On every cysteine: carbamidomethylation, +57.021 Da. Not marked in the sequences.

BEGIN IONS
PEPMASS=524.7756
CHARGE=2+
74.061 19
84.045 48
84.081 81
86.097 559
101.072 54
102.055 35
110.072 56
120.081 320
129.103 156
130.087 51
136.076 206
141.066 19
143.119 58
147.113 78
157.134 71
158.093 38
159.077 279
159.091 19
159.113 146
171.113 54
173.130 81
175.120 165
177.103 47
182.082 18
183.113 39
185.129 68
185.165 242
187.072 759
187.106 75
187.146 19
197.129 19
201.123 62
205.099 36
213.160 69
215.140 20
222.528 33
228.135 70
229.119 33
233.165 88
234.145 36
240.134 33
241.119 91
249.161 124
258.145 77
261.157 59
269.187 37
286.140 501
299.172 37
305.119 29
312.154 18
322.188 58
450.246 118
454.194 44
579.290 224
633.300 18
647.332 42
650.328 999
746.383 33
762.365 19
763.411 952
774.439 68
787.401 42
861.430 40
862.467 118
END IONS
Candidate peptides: {"DAVIAEQFR": "firm, 99%"}
Mods: none; Calculated monoisotopic mass: 1047.5349 Da; Precursor error: +1.7 ppm; Explained intensity: 72%; Cleavages seen: 7 of 8; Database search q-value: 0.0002; Source protein: CAP-Gly domain-containing protein (SMACR_07211, A0A8S8ZTB6); Position in protein: 675-683
Assigned peaks: 84.045 [imm(E-H2O)]; 86.097 [imm(L/I)]; 101.072 [imm(Q)]; 102.055 [imm(E)]; 120.081 [imm(F)]; 143.119 [internal AV-CO]; 157.134 [internal IA-CO]; 158.093 [y1-NH3]; 159.077 [a2]; 171.113 [internal AV]; 175.120 [y1]; 185.129 [internal IA]; 185.165 [internal VI-CO]; 187.072 [b2]; 213.160 [internal VI]; 258.145 [a3]; 286.140 [b3]; 322.188 [y2]; 450.246 [y3]; 579.290 [y4]; 633.300 [y5-NH3]; 650.328 [y5]; 746.383 [y6-NH3]; 763.411 [y6]

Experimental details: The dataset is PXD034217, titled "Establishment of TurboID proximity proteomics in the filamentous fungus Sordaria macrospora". The specimen is from Sordaria macrospora. The enzyme used for digestion was trypsin. Source instrument: Q Exactive HF. The peak lists were processed by MaxQuant, which moves fragments of known charge to their 1+ m/z.